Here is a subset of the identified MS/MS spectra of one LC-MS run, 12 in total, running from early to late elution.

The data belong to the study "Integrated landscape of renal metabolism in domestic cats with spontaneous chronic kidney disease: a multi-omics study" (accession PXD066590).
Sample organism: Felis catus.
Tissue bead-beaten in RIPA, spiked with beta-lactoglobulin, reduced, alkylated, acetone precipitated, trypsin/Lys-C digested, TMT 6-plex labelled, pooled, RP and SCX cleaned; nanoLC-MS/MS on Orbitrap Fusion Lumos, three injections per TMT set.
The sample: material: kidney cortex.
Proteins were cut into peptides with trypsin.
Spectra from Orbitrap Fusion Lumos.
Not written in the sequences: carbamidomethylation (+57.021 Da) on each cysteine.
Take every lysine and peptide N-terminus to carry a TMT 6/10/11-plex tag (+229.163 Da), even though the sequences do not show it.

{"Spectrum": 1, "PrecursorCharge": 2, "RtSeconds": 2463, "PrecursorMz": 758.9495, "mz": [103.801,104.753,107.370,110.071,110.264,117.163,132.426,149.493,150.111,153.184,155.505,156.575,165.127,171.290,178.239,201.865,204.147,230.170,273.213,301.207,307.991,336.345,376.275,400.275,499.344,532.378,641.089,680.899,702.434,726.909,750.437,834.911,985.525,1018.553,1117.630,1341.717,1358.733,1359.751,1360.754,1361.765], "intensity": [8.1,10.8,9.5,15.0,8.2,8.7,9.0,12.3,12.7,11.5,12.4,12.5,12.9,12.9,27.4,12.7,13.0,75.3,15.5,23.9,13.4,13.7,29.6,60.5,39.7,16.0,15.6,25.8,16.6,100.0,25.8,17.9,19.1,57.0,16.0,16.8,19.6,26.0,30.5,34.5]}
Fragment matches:
230.170	cleaved tag
400.275	b2
1018.553	y6
499.344	b3
750.437	prec-NH3++
301.207	b1
985.525	b7
532.378	y2
1117.630	y7
273.213	a1
Candidate: AVVPEMEKR - 95%
Modified residues: only the fixed ones
Monoisotopic mass: 1515.8849 Da
Precursor error: -0.3 ppm

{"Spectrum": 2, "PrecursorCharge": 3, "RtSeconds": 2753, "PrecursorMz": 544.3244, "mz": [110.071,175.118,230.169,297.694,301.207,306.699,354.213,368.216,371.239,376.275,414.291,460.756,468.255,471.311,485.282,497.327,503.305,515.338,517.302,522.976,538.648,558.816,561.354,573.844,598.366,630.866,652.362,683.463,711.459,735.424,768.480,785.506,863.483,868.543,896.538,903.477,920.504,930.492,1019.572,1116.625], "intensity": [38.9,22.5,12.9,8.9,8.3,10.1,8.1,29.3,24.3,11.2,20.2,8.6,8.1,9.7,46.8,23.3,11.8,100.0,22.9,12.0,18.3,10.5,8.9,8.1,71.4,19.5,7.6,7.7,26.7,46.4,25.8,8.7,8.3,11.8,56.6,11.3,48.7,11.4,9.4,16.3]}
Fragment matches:
515.338	b3
598.366	y5
896.538	b7
920.504	y8
485.282	y4
735.424	y6
110.071	imm. H
368.216	y6++
711.459	b5
768.480	b6
371.239	y3
497.327	b3-H2O
517.302	b8++
175.118	y1
414.291	b2
630.866	b10++
538.648	prec-NH3+++
1116.625	y10
230.169	cleaved tag
868.543	a7
903.477	y8-NH3
558.816	y10++
1019.572	y9
460.756	y8++
301.207	b1
863.483	y7
354.213	y3-NH3
468.255	y4-NH3
573.844	b9++
683.463	a5
Candidate: ALTPVGQHLNPVR - 99%
Modified residues: only the fixed ones
Monoisotopic mass: 1629.9518 Da
Precursor error: -0.2 ppm

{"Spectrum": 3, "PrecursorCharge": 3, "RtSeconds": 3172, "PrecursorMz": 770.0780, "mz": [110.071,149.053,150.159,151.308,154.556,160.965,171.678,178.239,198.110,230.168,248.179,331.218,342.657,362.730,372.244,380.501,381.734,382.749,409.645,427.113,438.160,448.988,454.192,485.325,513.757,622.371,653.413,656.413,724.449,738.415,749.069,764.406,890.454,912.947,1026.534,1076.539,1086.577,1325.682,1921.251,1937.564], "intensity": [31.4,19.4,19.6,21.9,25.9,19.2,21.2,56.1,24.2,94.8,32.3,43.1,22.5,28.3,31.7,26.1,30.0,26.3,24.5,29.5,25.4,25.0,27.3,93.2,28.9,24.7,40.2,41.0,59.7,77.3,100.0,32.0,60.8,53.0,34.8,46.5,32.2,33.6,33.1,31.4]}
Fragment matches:
230.168	cleaved tag
485.325	b3
724.449	b6
331.218	y2
653.413	b5
764.406	prec-NH3+++
372.244	b2
513.757	y10++
Candidate: AAIPAAVSATAETPGNGPGDRR - 90%
Modified residues: only the fixed ones
Monoisotopic mass: 2307.2134 Da
Precursor error: -0.5 ppm

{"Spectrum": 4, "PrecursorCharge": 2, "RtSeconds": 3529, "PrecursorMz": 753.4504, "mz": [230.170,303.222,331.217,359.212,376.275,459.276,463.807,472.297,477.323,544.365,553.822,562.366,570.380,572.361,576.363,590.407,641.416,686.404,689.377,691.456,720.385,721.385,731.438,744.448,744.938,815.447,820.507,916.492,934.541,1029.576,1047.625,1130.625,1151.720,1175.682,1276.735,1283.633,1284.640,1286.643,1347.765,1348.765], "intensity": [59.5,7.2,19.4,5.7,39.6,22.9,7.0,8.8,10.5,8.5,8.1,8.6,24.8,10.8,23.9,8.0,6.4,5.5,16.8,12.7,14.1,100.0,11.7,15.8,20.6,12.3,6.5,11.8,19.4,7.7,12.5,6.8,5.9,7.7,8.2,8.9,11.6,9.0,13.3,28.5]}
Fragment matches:
230.170	cleaved tag
376.275	y1
459.276	b2
744.938	prec-NH3++
331.217	b1
934.541	y6
744.448	prec-H2O++
691.456	y4
1047.625	y7
815.447	b5
916.492	b6
572.361	b3
477.323	y2
544.365	a3
590.407	y3
1029.576	b7
1175.682	y8
303.222	a1
1130.625	b8
686.404	b4
Candidate: TQLNETLTK - 99%
Modified residues: only the fixed ones
Monoisotopic mass: 1504.8867 Da
Precursor error: -0.3 ppm

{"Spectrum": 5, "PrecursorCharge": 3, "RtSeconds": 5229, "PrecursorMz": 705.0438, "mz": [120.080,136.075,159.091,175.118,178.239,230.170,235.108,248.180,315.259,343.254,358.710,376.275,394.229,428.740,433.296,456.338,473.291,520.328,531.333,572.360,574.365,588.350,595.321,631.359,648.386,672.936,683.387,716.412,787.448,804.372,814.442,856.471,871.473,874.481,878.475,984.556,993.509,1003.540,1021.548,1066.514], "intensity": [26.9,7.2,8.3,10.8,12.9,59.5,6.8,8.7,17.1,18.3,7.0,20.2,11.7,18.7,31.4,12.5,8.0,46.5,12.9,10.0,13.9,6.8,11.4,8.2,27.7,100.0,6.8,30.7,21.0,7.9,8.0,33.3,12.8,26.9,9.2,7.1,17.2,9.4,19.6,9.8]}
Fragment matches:
230.170	cleaved tag
520.328	y3
856.471	b7-H2O
433.296	y2
716.412	b5
648.386	y4
120.080	imm. F
874.481	b7
787.448	b6
376.275	y1
1021.548	b8
993.509	y7
531.333	b3
1003.540	b8-H2O
878.475	y6
631.359	y4-NH3
235.108	int(SF)
588.350	b4
Candidate: SLTGQASFVDTEQSGK - 99%
Modified residues: only the fixed ones
Monoisotopic mass: 2112.1105 Da
Precursor error: -0.4 ppm

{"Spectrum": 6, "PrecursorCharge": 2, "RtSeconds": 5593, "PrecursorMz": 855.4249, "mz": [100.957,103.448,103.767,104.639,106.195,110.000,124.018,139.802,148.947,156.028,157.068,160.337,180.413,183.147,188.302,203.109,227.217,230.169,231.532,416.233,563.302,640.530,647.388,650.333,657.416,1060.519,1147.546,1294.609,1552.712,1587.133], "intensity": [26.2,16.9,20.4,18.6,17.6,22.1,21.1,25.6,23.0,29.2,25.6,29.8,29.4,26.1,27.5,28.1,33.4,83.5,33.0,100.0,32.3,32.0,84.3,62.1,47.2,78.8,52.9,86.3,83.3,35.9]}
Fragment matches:
416.233	b2
1294.609	b10
230.169	cleaved tag
1060.519	y10
650.333	b4
1147.546	y11
563.302	b3
Candidate: ADFSPFGNTQGPSR - 90%
Modified residues: only the fixed ones
Monoisotopic mass: 1708.8372 Da
Precursor error: -1.1 ppm

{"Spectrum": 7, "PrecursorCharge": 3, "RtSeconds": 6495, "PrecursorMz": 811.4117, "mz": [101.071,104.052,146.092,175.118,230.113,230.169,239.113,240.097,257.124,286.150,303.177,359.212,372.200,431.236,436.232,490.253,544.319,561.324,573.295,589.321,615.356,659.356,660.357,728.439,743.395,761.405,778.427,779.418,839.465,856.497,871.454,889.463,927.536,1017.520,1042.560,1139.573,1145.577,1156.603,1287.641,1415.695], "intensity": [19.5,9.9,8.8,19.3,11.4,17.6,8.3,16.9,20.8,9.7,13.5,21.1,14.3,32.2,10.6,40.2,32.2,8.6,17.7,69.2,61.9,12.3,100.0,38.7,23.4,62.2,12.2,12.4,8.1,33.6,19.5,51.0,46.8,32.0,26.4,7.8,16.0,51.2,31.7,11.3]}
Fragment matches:
660.357	b4
589.321	b3
761.405	b5
615.356	y5
1156.603	y10
889.463	b6
927.536	y8
490.253	b2
728.439	y6
856.497	y7
431.236	y3
544.319	y4
1017.520	b7
1287.641	y11
1042.560	y9
743.395	b5-H2O
359.212	b1
257.124	int(QQ)
871.454	b6-H2O
101.071	imm. Q
175.118	y1
230.169	cleaved tag
1145.577	b8
303.177	y2
230.113	int(TQ)
1415.695	y12
104.052	imm. M
286.150	y2-NH3
561.324	a3
839.465	y7-NH3
1139.573	y10-NH3
Candidate: EMVATQQQMNDAQLALQQR - 99%
Modified residues: only the fixed ones
Monoisotopic mass: 2431.2151 Da
Precursor error: -0.7 ppm

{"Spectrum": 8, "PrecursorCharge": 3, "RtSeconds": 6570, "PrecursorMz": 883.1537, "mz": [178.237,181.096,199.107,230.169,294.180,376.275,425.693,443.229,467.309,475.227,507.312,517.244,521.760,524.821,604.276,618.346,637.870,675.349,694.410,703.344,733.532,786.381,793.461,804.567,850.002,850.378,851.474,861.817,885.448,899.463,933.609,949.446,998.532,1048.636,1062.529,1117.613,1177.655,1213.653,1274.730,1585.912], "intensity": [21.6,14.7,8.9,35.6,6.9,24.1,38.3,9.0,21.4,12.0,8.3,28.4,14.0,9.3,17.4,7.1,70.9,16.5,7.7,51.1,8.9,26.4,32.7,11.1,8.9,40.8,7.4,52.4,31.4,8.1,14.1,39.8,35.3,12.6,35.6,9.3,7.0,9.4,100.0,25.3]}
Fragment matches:
1274.730	y7
637.870	y7++
861.817	prec-CH4SO+++
703.344	b5
850.378	b6
949.446	b7
230.169	cleaved tag
1062.529	b8
998.532	b8-CH4SO
793.461	y10++
885.448	b7-CH4SO
517.244	b3
786.381	b6-CH4SO
1585.912	y10
376.275	y1
467.309	y4++
604.276	b4
675.349	a5
181.096	int(PT-H2O)
933.609	y4
1048.636	y5
804.567	y3
524.821	y5++
199.107	int(PT)
733.532	y2
850.002	y11++
899.463	int(PEDEAK)
694.410	y8++
Candidate: DGDSVM(ox)VLPTIPEDEAKK - 99%
Modified residues: oxidation on M6
Monoisotopic mass: 2646.4395 Da
Precursor error: -0.1 ppm

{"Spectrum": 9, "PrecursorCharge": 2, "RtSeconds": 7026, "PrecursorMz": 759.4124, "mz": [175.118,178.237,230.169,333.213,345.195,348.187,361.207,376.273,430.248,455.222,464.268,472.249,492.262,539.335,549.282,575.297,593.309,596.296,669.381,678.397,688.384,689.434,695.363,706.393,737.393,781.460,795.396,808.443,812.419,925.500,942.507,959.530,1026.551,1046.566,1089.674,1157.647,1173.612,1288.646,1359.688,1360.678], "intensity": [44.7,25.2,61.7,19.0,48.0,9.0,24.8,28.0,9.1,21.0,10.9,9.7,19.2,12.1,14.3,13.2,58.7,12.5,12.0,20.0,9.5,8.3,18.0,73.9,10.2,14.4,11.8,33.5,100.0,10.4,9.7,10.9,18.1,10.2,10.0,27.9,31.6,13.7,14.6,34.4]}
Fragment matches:
812.419	y8
706.393	b4
230.169	cleaved tag
593.309	b3
345.195	b1
175.118	y1
1173.612	y11
455.222	y4-NH3
678.397	a4
492.262	b2
1026.551	y10
575.297	b3-H2O
795.396	y8-NH3
464.268	a2
959.530	b7
925.500	y9
1046.566	b8
472.249	y4
688.384	b4-H2O
Candidate: DFTIPGVSPAER - 99%
Modified residues: only the fixed ones
Monoisotopic mass: 1516.8088 Da
Precursor error: +0.9 ppm

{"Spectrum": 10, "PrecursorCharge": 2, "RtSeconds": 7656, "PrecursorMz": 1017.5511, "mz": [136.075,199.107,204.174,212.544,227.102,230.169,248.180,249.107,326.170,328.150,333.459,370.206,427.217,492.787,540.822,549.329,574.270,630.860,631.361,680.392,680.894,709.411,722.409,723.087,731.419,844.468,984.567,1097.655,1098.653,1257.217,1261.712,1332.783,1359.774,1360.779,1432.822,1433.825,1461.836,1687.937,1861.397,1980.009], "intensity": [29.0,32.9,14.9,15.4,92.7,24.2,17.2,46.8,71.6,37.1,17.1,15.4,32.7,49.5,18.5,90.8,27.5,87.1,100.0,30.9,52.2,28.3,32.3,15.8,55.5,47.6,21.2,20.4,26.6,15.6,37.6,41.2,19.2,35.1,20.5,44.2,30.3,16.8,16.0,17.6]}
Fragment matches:
631.361	b9++ iso1
549.329	b8++
630.860	b9++
326.170	int(PEV)
249.107	y2
328.150	int(PET)
427.217	int(VTPE)
722.409	b11-NH3++
680.392	b10++
136.075	imm. Y
574.270	y5
1098.653	b8 iso1
230.169	cleaved tag
984.567	b7
1097.655	b8
1359.774	b10
Candidate: RGPETLTLYVTPEVTE - 90%
Modified residues: only the fixed ones
Monoisotopic mass: 2033.0884 Da
Precursor error: -0.4 ppm

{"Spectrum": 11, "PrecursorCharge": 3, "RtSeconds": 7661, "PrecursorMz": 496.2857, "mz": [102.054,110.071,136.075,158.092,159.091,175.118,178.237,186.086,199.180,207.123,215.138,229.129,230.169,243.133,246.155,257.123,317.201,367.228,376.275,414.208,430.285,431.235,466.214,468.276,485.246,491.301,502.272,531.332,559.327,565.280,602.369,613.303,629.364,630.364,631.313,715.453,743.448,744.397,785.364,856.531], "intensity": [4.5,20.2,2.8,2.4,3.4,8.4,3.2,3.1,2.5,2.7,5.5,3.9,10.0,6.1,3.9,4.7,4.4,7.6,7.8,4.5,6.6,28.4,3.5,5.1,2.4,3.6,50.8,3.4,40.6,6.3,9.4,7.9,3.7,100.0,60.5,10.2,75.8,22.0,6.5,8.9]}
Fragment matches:
630.364	b4
743.448	b5
631.313	y6
502.272	y5
559.327	b3
431.235	y4
744.397	y7
715.453	a5
230.169	cleaved tag
602.369	a4
856.531	b6
175.118	y1
613.303	y6-H2O
430.285	b2
243.133	int(IE)
215.138	int(IE-CO)
257.123	int(AGQ)
102.054	imm. E
414.208	y4-NH3
317.201	b1
229.129	y2-NH3
246.155	y2
531.332	a3
186.086	int(GQ)
158.092	y1-NH3
485.246	y5-NH3
Candidate: SIEALLEAGQAR - 99%
Modified residues: only the fixed ones
Monoisotopic mass: 1485.8354 Da
Precursor error: -0.1 ppm

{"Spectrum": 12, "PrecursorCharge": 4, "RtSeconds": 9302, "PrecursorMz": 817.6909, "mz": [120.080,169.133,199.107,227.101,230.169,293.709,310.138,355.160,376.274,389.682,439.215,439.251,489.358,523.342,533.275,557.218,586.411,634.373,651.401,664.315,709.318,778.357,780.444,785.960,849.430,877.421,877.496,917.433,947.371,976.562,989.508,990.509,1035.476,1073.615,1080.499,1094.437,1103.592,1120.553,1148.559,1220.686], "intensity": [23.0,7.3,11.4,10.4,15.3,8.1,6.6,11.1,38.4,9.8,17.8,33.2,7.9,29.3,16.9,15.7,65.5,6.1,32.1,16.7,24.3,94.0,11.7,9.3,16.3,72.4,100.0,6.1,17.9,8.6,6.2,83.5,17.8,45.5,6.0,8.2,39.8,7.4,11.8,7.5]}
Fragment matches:
586.411	y3
376.274	y1
709.318	b4
1035.476	b8
230.169	cleaved tag
1148.559	b9
293.709	y3++
489.358	y2
Candidate: SMTCPATGIPEDVLTHIGEVASSVPLK - 90%
Modified residues: only the fixed ones
Monoisotopic mass: 3266.7296 Da
Precursor error: +1.5 ppm
Probably co-isolated: SSEMNVLIPTEGGDFNEFPVPEQFK [z=4] - y2 523.342, b3 533.275, y3 651.401, b4 664.315, b5 778.357, y4 780.444, b6 877.421, y5 877.496, y6 976.562, b7 990.509, y7 1073.615, b8 1103.592, y8 1220.686